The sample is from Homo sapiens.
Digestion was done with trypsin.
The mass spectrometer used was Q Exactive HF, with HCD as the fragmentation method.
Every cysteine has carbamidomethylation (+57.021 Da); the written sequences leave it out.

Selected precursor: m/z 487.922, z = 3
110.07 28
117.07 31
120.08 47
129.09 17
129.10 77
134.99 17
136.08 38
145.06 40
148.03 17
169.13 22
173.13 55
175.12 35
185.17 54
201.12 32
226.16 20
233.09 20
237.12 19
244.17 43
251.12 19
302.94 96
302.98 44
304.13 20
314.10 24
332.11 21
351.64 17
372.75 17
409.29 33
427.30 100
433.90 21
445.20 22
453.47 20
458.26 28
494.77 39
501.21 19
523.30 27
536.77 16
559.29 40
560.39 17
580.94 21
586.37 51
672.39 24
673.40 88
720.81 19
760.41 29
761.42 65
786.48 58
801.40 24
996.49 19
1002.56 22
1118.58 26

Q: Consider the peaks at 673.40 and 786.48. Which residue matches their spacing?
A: Spacing 113.08 -> leucine or isoleucine (L/I), residue mass 113.08.

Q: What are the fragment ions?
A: 673.40 = y6, 786.48 = y7, 586.37 = y5, 145.06 = b2, 559.29 = y10^2, 175.12 = y1, 117.07 = a2, 458.26 = y8^2, 314.10 = int DSE-H2O, 1002.56 = y9, 332.11 = int DSE

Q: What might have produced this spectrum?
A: {"SGSLDSELSVSPKR": "99%"}